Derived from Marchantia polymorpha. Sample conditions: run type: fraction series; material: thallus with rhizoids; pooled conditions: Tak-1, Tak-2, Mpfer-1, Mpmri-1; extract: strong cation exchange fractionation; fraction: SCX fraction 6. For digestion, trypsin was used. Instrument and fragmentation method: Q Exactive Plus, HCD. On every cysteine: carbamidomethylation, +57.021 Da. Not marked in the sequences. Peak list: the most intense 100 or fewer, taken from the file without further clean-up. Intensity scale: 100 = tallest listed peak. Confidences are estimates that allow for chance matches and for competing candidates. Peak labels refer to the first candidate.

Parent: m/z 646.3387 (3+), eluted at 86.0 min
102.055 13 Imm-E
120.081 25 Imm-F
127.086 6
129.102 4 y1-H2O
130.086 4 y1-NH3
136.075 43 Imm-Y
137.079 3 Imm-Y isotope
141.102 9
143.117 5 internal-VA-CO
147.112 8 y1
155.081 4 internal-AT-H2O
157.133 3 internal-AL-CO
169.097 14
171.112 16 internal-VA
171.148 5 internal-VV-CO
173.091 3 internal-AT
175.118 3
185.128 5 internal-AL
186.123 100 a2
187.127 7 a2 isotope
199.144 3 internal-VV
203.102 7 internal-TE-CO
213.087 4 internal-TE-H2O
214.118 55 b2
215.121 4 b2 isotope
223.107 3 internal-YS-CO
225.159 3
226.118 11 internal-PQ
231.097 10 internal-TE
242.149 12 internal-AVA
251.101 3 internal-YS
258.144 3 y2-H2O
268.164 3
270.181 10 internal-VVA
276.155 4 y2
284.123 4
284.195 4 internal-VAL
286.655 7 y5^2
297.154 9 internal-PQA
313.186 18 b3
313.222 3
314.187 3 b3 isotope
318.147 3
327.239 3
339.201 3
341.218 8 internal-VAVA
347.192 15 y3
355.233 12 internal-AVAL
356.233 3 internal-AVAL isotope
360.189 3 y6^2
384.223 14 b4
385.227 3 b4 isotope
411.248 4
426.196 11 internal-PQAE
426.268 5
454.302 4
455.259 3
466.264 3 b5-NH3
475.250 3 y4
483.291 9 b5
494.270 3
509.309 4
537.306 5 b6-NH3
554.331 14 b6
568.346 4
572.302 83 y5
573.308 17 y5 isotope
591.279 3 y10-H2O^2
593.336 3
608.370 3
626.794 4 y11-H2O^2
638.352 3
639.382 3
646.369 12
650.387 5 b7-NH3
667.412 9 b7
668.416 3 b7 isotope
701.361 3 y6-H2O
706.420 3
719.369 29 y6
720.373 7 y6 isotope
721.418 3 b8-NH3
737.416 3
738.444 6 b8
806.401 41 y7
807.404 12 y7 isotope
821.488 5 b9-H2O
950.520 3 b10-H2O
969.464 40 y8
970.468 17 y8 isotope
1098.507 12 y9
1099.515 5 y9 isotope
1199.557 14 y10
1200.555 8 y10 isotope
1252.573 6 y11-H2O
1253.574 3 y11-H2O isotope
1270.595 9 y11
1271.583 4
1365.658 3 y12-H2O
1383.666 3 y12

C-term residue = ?
Lysine (K)

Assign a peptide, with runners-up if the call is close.
NVVAVALATEYSFPQAEK
Conf.: high